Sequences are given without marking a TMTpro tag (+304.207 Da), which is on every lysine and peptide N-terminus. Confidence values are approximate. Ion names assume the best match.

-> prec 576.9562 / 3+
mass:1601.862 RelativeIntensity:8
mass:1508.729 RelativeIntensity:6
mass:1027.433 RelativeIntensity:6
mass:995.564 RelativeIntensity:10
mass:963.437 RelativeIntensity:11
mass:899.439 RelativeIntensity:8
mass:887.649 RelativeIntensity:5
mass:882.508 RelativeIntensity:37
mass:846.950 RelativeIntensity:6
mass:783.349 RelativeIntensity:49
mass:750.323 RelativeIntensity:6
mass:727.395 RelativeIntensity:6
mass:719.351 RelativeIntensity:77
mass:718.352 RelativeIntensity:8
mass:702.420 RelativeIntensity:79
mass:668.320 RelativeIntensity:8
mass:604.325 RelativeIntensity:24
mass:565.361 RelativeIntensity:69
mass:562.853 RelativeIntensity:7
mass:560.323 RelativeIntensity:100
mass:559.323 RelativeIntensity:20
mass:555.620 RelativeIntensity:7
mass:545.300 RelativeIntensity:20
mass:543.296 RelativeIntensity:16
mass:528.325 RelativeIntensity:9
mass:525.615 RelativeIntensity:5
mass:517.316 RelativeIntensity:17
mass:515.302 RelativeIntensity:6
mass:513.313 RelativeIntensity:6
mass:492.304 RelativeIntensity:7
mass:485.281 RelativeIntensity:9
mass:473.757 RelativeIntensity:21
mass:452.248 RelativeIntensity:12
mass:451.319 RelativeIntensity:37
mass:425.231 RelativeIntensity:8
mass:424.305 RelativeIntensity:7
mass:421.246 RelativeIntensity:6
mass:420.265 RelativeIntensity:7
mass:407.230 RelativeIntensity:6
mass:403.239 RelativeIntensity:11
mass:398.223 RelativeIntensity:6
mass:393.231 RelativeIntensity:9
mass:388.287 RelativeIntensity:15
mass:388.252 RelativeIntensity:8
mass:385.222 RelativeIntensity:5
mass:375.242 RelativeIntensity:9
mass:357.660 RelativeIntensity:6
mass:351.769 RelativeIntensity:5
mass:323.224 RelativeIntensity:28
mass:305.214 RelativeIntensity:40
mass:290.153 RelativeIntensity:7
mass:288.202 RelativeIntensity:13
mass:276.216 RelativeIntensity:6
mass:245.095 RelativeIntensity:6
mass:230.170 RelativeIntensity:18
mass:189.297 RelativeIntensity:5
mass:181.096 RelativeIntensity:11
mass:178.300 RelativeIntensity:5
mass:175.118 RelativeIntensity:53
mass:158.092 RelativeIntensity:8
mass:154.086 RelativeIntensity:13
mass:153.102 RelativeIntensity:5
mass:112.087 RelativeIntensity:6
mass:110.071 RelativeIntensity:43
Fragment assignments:
| m/z | ion |
|---|---|
| 451.319 | y1 |
| 565.361 | y2 |
| 702.420 | y3 |
| 425.231 | y4++ |
| 473.757 | y5++ |
| 452.248 | b1 |
| 668.320 | b3 |
| 783.349 | b4 |
| 1027.433 | b6 |
| 393.231 | y4-CH4SO++ |
| 882.508 | y5-CH4SO |
| 604.325 | b3-CH4SO |
| 719.351 | b4-CH4SO |
| 963.437 | b6-CH4SO |
| 555.620 | parent-CH4SO+++ |
| 110.071 | immonium H |
| 305.214 | intact tag |
Peptide: M(ox)TDDPM(ox)HNK [0.99]
Elemental formula: C59[13C]14H119N15[15N]4O24S2
Calculated mass: 1727.8468 Da
Intensity explained: 49%
Observed mass: 1727.847 Da
Order not fixed by the main ion series: T2-D3

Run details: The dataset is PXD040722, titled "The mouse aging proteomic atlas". The specimen is from Mus musculus. The peptides come from proteins digested with trypsin. MS used: Orbitrap Fusion Lumos.